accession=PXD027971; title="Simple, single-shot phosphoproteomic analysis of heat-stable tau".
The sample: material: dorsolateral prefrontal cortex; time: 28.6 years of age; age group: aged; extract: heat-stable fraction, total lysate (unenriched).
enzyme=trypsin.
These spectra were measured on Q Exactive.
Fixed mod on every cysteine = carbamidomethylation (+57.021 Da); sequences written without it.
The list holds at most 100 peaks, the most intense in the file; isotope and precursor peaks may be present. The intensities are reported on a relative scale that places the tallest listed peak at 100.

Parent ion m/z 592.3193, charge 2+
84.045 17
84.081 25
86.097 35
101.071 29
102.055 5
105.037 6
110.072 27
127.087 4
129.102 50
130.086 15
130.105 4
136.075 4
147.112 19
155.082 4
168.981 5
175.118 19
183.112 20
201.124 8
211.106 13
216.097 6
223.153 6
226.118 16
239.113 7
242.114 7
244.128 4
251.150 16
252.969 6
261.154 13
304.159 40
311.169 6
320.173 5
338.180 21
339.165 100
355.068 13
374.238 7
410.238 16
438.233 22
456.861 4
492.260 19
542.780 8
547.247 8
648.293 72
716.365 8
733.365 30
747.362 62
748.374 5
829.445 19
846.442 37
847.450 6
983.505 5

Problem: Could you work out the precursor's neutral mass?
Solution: Multiplying (m/z − 1.00728) by 2 gives a neutral mass of 1182.624 Da.

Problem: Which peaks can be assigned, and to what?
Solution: [(147.112, "y1"), (261.154, "y2"), (374.238, "y3"), (733.365, "y6"), (846.442, "y7"), (983.505, "y8"), (492.260, "y8^2"), (542.780, "y9^2"), (201.124, "b2"), (338.180, "b3"), (129.102, "y1-H2O"), (130.086, "y1-NH3"), (244.128, "y2-NH3"), (183.112, "b2-H2O"), (320.173, "b3-H2O"), (84.045, "imm(E-H2O)"), (84.081, "imm(K-NH3)"), (86.097, "imm(L/I)"), (102.055, "imm(E)"), (110.072, "imm(H)"), (130.105, "y1-H2O+i"), (847.450, "y7+i")]

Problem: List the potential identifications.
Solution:
- VTHLTEELNK - very strong, 99%